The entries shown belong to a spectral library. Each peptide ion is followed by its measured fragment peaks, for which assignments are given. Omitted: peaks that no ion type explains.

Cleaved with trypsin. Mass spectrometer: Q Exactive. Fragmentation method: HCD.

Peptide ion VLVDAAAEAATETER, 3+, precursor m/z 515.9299
175.119	21	y1
185.165	59	a2
213.160	44	b2
258.109	21	internal-DAA
286.140	18	internal-VDA
329.145	14	internal-DAAA
357.177	11	internal-VDAA
405.210	45	y3
534.253	43	y4
569.331	16	b6
635.300	100	y5
640.370	15	b7
688.325	25	y6-H2O
706.337	78	y6
759.367	29	y7-H2O
769.411	18	b8
777.375	46	y7
888.411	22	y8-H2O
906.419	20	y8
959.444	21	y9-H2O
977.453	18	y9
Match confidence: very strong

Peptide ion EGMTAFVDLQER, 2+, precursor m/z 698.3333
120.081	7	imm(F)
145.097	3	internal-TA-CO
173.093	7	internal-TA
175.119	9	y1
187.072	18	b2
205.099	8	internal-MT-CO
215.085	3	internal-MT-H2O
233.096	5	internal-MT
290.116	4	a3
300.102	9	b3-H2O
304.163	3	y2
318.112	3	b3
401.149	12	b4-H2O
432.220	8	y3
472.187	14	b5-H2O
545.305	33	y4
619.255	3	b6-H2O
660.332	50	y5
759.401	54	y6
889.436	2	y7-NH3
906.468	100	y7
977.505	52	y8
1078.556	39	y9
Match confidence: very strong

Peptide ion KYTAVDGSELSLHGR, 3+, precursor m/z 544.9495
136.076	13	imm(Y)
143.118	9	internal-AV-CO
145.097	5	internal-TA-CO
155.081	4	internal-TA-H2O
171.113	4	internal-AV
173.092	14	internal-TA
173.128	5	internal-LS-CO
175.119	9	y1
185.104	12	y3^2
201.123	4	internal-LS
232.141	21	y2
241.646	6	y4^2
274.155	4	b2-H2O
275.139	5	b2-NH3
285.162	10	y5^2
292.165	7	b2
341.703	14	y6^2
369.200	48	y3
397.220	5	y7-H2O^2
464.252	6	b4
478.253	12	y9^2
482.284	31	y4
535.765	9	y10^2
538.946	10	prec-H2O^3
563.321	11	b5
569.316	100	y5
576.288	5	b11^2
585.300	11	y11^2
620.820	10	y12^2
671.344	15	y13^2
678.346	8	b6
682.401	49	y6
735.370	8	b7
752.879	6	y14^2
804.387	13	b8-H2O
811.442	21	y7
822.400	9	b8
898.478	9	y8
933.430	12	b9-H2O
951.443	34	b9
955.497	28	y9
1052.510	7	y10-H2O
1064.524	6	b10
1070.524	43	y10
1133.551	5	b11-H2O
1151.561	5	b11
1169.593	11	y11
1240.636	7	y12
Match confidence: very strong

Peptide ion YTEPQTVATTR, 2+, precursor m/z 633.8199
136.075	13	imm(Y)
173.128	4	internal-TV-CO
175.119	3	y1
201.123	1	internal-TV
226.118	11	internal-PQ
237.123	11	a2
247.107	33	b2-H2O
265.118	6	b2
327.167	3	internal-PQT
376.148	13	b3-H2O
377.213	9	y3
379.712	4	y7-H2O^2
428.238	7	y8-H2O^2
428.733	6	y8-NH3^2
437.243	40	y8^2
448.250	22	y4
547.317	13	y5
648.366	25	y6
776.422	10	y7
855.472	3	y8-H2O
873.476	100	y8
1002.519	22	y9
Match confidence: very strong